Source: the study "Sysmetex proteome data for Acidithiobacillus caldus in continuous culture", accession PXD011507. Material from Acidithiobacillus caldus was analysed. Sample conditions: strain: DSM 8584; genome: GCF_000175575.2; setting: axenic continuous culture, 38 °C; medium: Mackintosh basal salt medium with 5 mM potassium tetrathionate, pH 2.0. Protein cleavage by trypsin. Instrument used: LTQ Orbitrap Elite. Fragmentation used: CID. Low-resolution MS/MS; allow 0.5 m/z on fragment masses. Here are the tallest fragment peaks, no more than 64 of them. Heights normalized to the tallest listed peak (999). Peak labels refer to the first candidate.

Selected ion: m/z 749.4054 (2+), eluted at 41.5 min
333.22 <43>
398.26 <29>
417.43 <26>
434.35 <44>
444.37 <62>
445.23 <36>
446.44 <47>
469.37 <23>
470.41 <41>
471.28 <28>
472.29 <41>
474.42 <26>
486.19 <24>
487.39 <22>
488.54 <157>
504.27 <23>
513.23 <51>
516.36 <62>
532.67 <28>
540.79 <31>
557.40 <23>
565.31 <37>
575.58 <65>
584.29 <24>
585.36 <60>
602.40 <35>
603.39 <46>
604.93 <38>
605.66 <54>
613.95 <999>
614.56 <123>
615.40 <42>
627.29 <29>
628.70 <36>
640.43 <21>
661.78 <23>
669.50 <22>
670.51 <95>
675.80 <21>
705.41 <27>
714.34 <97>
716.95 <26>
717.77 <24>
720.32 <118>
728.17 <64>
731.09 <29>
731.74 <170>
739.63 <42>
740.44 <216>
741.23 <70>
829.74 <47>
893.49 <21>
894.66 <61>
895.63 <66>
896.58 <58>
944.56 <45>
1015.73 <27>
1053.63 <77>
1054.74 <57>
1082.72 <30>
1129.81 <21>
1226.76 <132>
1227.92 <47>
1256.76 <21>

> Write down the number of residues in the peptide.
Length: 15 residues.

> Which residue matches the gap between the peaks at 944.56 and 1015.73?
The residue matching the gap of 71.17 is alanine (A), residue mass 71.04.

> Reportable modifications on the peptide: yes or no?
None.

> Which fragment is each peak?
613.95 → y12++
740.44 → p-H2O++
1226.76 → y12
670.51 → y13++
1053.63 → b11
516.36 → y5
1054.74 → b11 13C
1227.92 → y12 13C
944.56 → y9
1015.73 → y10
669.50 → b7

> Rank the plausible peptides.
ASIPNADDVVAAARK, confident, 99%

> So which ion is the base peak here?
It is y12++ at m/z 613.95: the last 12 residues (PNADDVVAAARK), charge 2+.